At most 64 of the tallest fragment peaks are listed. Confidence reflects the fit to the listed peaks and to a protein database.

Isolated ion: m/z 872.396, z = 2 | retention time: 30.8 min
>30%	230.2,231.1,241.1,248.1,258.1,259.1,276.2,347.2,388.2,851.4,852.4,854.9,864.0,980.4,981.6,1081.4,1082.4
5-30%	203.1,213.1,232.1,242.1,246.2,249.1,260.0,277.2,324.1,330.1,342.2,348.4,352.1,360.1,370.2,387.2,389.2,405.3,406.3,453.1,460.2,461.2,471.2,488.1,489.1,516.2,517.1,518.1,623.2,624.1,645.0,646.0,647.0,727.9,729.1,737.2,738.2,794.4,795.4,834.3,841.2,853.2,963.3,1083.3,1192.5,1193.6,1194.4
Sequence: QFEEETEGGNYITAR [secure, 99%]
Formula: C74H110N20O29 | Explained intensity: 45% | Protein: Septation ring formation regulator EzrA (ezrA, O34894) | Protein positions: 181-195 | Organism: Bacillus subtilis
Labelled peaks:
246.2 → y2
248.1 → a2
258.1 → b2-18
259.1 → b2-17
276.2 → b2
330.1 → y3-17
347.2 → y3
387.2 → b3-18
388.2 → b3-17
405.3 → b3
406.3 → b3 isotope
460.2 → y4
516.2 → b4-18
517.1 → b4-17
518.1 → b4-17 isotope
623.2 → y5
737.2 → y6
794.4 → y7
795.4 → y7 isotope
851.4 → y8
980.4 → y9
1081.4 → y10
1192.5 → y11-18
1193.6 → y11-17

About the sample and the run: organism=Bacillus subtilis subsp. subtilis NCIB 3610 = ATCC 6051 = DSM 10. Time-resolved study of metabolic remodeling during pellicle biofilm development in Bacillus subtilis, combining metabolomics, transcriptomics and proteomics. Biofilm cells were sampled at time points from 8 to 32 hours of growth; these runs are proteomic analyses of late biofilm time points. Proteins were proteolysed with trypsin. Frag. method: HCD. Fragment tolerance: 0.5 m/z.